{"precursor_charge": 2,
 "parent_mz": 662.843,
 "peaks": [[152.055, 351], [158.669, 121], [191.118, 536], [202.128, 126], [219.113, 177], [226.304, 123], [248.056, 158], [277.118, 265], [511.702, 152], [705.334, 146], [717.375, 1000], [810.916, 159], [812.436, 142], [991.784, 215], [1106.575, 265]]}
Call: AFFEIPLDSGTK (0.60); alternatively something else (0.40)
Assignments:
| m/z | ion |
|---|---|
| 191.118 | a2 |
| 219.113 | b2 |
| 277.118 | int. FE |
| 717.375 | y7 |
| 812.436 | y8-18 |
| 1106.575 | y10 |

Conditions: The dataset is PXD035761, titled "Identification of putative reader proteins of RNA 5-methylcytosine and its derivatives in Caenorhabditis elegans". The material is from Caenorhabditis elegans. Cleavage enzyme: trypsin. What were the spectra measured on? Q Exactive. The software merged each recognised isotope cluster into one peak at charge 1.